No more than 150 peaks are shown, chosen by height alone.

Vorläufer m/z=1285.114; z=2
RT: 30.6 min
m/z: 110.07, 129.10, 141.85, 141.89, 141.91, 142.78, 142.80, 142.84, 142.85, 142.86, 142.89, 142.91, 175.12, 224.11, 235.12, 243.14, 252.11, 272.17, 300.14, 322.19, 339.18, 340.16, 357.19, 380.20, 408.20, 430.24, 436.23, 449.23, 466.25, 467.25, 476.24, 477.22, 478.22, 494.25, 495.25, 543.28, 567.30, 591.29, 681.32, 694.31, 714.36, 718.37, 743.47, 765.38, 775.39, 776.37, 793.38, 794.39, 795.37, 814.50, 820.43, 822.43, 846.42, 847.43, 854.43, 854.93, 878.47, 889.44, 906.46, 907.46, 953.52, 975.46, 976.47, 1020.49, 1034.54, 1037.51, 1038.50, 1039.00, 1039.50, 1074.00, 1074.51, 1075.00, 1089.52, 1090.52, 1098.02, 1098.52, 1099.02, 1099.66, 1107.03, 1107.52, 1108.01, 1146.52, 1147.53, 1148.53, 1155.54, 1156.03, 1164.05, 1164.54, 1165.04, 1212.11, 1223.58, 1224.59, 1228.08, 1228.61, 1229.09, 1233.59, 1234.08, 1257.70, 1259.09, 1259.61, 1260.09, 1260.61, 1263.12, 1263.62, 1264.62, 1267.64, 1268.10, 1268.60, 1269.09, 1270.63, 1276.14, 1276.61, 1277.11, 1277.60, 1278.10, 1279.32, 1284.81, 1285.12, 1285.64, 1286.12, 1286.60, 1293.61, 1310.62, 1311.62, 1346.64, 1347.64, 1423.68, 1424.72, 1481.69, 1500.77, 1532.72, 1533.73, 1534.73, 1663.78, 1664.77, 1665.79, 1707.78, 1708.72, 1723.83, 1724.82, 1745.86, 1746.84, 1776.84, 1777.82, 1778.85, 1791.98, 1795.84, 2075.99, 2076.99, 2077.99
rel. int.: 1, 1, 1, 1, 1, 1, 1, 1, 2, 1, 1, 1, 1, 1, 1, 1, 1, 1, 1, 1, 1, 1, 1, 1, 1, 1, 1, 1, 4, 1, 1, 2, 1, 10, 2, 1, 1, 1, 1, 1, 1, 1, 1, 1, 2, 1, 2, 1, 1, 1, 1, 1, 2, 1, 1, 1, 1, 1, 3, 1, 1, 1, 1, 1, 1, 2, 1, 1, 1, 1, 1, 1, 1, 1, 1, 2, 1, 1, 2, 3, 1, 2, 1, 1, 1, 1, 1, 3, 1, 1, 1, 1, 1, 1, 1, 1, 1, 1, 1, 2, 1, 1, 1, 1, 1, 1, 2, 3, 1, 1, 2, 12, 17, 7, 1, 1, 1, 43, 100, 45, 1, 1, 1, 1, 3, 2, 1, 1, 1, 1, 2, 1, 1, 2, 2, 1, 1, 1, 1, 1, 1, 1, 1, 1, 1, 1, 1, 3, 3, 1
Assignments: 1277.11: p-NH3^2 iso1 | 1276.61: p-NH3^2 | 494.25: b4 | 1277.60: p-NH3^2 iso2 | 466.25: a4 | 2076.99: y19 iso1 | 1107.52: y20^2 iso1 | 1164.54: y21^2 iso1 | 906.46: b8 | 1346.64: y13 | 2075.99: y19 | 1663.78: y15 | 1146.52: y11 | 477.22: b4-NH3 | 846.42: y8 | 775.39: y7 | 1664.77: y15 iso1 | 1107.03: y20^2 | 495.25: b4 iso1 | 1098.52: y20-NH3^2 | 1532.72: y14 | 1037.51: b9 | 793.38: b7 | 1259.61: y12 | 1347.64: y13 iso1 | 1164.05: y21^2 | 1038.50: b9 iso1 | 718.37: y6 | 1165.04: y21^2 iso2 | 1533.73: y14 iso1 | 1147.53: y11 iso1 | 2077.99: y19 iso2 | 1223.58: b10 | 175.12: y1 | 1776.84: y16 | 1099.02: y20-NH3^2 iso1 | 252.11: int(NH) | 907.46: b8 iso1 | 1224.59: b10 iso1 | 357.19: b3 | 1777.82: b16-NH3 | 1260.61: y12 iso1 | 1089.52: y10 | 339.18: b3-H2O | 1098.02: y20-H2O^2 | 467.25: a4 iso1 | 975.46: y9 | 1423.68: b12 | 476.24: b4-H2O | 110.07: imm. H | 794.39: b7 iso1 | 889.44: b8-NH3 | 436.23: y3 | 765.38: a7 | 847.43: y8 iso1 | 1310.62: b11 | 340.16: b3-NH3 | 224.11: int(NH-CO) | 1228.08: y22^2 | 243.14: b2 | 1665.79: y15 iso2 | 878.47: a8 | 1278.10: p-NH3^2 iso3 | 1090.52: y10 iso1 | 1148.53: y11 iso2 | 380.20: int(KNH) | 235.12: int(HP) | 694.31: b6 | 1155.54: y21-NH3^2 | 322.19: y2 | 591.29: b5 | 300.14: int(PCV) | 1534.73: y14 iso2 | 478.22: b4-NH3 iso1 | 1293.61: b11-NH3 | 1039.50: b9 iso2 | 1311.62: b11 iso1 | 1723.83: b15 | 1020.49: b9-NH3 | 1724.82: b15 iso1
Interpretation: NKNHPCVIMWSLGNEAGPGQNFR, 99%
Modified residues: none
Chemical formula: C111H169N35O32S2
Share of listed intensity explained: 37%
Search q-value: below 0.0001
From protein: beta-galactosidase (Amuc_0824, B2UQC2)
Protein positions: 513-535
Order not fixed by the main ion series: P18-Q20

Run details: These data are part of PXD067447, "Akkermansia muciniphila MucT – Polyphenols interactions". Species sampled: Akkermansia muciniphila ATCC BAA-835. Sample details: strain: MucT (ATCC BAA-835); material: cells; medium: basal medium; treatment: vehicle control; time: 21 h. Protease: trypsin. The fragmentation method was HCD, and the measurements were made on Orbitrap Exploris 480.